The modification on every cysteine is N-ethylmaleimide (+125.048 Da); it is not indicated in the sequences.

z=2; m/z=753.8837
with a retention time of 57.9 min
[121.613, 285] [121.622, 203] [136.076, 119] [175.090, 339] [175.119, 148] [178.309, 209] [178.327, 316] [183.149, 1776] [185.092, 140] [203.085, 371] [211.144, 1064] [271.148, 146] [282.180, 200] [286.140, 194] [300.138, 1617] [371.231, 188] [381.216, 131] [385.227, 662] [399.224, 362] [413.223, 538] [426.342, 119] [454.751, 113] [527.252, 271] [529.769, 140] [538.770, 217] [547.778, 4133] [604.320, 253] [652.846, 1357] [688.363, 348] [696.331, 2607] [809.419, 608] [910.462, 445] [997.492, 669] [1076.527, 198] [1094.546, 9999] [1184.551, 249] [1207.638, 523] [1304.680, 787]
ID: MAPLPSTLPSSYSR
Match probability: 99%
Molecular formula: C66H107N17O21S
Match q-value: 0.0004
Observed mass: 1505.753 Da
Fragment assignments: 136.076 (immonium Y) | 175.090 (a2) | 175.119 (y1) | 183.149 (internal PL-CO) | 185.092 (internal PS) | 203.085 (b2) | 211.144 (internal PL) | 282.180 (internal APL) | 286.140 (internal PST) | 300.138 (b3) | 385.227 (a4) | 399.224 (internal LPST) | 413.223 (b4) | 538.770 (y10-H2O^2) | 547.778 (y10^2) | 604.320 (y11^2) | 652.846 (y12^2) | 688.363 (y13^2) | 696.331 (y6) | 809.419 (y7) | 910.462 (y8) | 997.492 (y9) | 1076.527 (y10-H2O) | 1094.546 (y10) | 1207.638 (y11) | 1304.680 (y12)

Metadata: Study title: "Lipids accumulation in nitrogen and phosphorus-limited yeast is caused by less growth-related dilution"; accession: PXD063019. Species in the dataset: Yarrowia lipolytica and Rhodotorula toruloides. Conditions of this sample: strain: IFO0880; material: cells; method: label-free data-dependent acquisition, Orbitrap Fusion Lumos. Digestion enzyme: trypsin. The data were collected using HCD fragmentation.